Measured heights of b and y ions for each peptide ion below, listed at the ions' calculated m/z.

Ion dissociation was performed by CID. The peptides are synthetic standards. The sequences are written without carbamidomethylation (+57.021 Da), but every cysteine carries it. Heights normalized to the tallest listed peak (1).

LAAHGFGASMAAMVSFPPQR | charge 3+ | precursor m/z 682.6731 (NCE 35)
249.145/0.020 = y4^2+
400.230/0.040 = y3
415.730/0.010 = y7^2+
472.226/0.020 = b10^2+
481.250/0.030 = y8^2+
497.283/1.000 = y4
507.745/0.020 = b11^2+
516.768/0.010 = y9^2+
543.263/0.100 = b12^2+
552.287/0.020 = y10^2+
597.314/0.020 = b6
608.784/0.230 = b13^2+
617.807/0.040 = y11^2+
644.352/0.380 = y5
654.336/0.140 = b7
658.318/0.400 = b14^2+
661.323/0.210 = y12^2+
701.834/0.240 = b15^2+
725.373/0.040 = b8
731.383/0.370 = y6
775.368/0.460 = b16^2+
798.887/0.010 = y15^2+
812.405/0.020 = b9
823.895/0.030 = b17^2+
830.452/0.100 = y7
872.421/0.020 = b18^2+
895.927/0.020 = y17^2+
936.450/0.090 = b19^2+
943.445/0.010 = b10
961.492/0.040 = y8
1014.483/0.020 = b11
1032.530/0.010 = y9
1085.520/0.040 = b12
1216.560/0.020 = b13
1549.729/0.010 = b16

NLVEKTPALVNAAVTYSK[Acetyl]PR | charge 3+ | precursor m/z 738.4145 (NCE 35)
272.172/0.270 = y2
327.203/0.010 = b3
397.214/0.010 = y6^2+
442.277/0.510 = y3
456.245/0.020 = b4
482.267/0.020 = y8^2+
529.309/0.280 = y4
533.319/0.020 = b10^2+
574.807/0.040 = y10^2+
584.340/0.030 = b5
590.340/0.060 = b11^2+
624.341/0.030 = y11^2+
625.859/0.160 = b12^2+
661.377/0.270 = b13^2+
680.883/0.030 = y12^2+
685.388/0.050 = b6
692.373/0.320 = y5
710.912/0.320 = b14^2+
716.401/0.080 = y13^2+
761.435/0.230 = b15^2+
782.441/0.010 = b7
793.420/0.360 = y6
815.452/0.020 = y15^2+
842.967/0.150 = b16^2+
853.478/0.030 = b8
879.499/0.040 = y16^2+
886.483/0.720 = b17^2+
892.489/0.190 = y7
944.020/0.020 = y17^2+
963.526/0.120 = y8
966.562/0.040 = b9
971.536/1.000 = b18^2+
993.555/0.060 = y18^2+
1020.062/0.030 = b19^2+
1034.563/0.040 = y9
1050.097/0.020 = y19^2+
1065.630/0.040 = b10
1148.606/0.030 = y10
1321.747/0.010 = b13

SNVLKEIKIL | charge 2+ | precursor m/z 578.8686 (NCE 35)
202.082/0.100 = b2
245.186/0.100 = y2
301.151/0.110 = b3
373.281/0.050 = y3
392.732/0.010 = b7^2+
414.235/0.060 = b4
428.797/0.030 = y7^2+
456.779/0.160 = b8^2+
478.331/0.100 = y8^2+
486.365/0.130 = y4
513.321/1.000 = b9^2+
535.353/0.230 = y9^2+
542.330/0.110 = b5
615.408/0.040 = y5
671.372/0.080 = b6
743.503/0.100 = y6
784.456/0.220 = b7
856.587/0.110 = y7
912.551/0.260 = b8
955.655/0.040 = y8
1025.635/0.060 = b9

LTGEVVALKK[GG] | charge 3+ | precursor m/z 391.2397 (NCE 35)
215.139/0.250 = b2
251.671/0.220 = y3^2+
261.156/0.140 = y1
272.160/0.060 = b3
287.190/0.650 = y4^2+
336.724/0.180 = y5^2+
386.258/0.010 = y6^2+
401.203/0.040 = b4
450.779/0.040 = y7^2+
456.282/0.140 = b9^2+
479.290/0.630 = y8^2+
500.271/1.000 = b5
502.335/0.710 = y3
529.814/0.400 = y9^2+
573.372/0.830 = y4
599.340/0.420 = b6
670.377/0.170 = b7
672.440/0.060 = y5
771.509/0.020 = y6
783.461/0.010 = b8

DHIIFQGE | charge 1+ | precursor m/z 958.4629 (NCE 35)
333.140/0.020 = y3
366.177/0.410 = b3
479.261/0.450 = b4
480.209/0.080 = y4
593.293/0.110 = y5
626.330/0.610 = b5
706.377/0.110 = y6
754.388/1.000 = b6
811.410/0.350 = b7
843.436/0.150 = y7